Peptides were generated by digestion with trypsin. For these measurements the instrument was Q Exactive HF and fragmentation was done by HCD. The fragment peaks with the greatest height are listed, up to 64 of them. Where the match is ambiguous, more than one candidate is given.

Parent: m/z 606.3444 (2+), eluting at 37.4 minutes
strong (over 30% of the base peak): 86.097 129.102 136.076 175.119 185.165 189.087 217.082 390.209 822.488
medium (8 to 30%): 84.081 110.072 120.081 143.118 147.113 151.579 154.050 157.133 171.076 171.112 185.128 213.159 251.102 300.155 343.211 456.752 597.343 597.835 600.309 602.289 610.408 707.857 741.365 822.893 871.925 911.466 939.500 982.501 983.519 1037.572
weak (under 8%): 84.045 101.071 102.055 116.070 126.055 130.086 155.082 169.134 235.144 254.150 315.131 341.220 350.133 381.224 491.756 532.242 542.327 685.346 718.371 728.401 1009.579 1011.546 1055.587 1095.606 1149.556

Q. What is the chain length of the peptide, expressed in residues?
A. Its length is 11 residues.

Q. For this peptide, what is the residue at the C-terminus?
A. R (arginine).

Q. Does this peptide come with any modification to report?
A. No modification to report.

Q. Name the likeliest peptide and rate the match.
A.
1) VLAGLRPDSQR	98%

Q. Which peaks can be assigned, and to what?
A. 390.209 [y3]; 86.097 [imm L/I]; 822.488 [b8]; 175.119 [y1]; 185.165 [a2]; 982.501 [y9-NH3]; 602.289 [y5]; 213.159 [b2]; 143.118 [int. GL-CO]; 597.835 [p-NH3(2+)]; 911.466 [y8-NH3]; 597.343 [p-H2O(2+)]; 610.408 [b6]; 1037.572 [b10]; 171.112 [int. GL]; 157.133 [int. LA-CO]; 185.128 [int. LA]; 741.365 [y6-NH3]; 491.756 [y9-NH3(2+)]; 84.045 [imm Q-NH3]; 101.071 [imm Q]; 1009.579 [a10]; 341.220 [b4]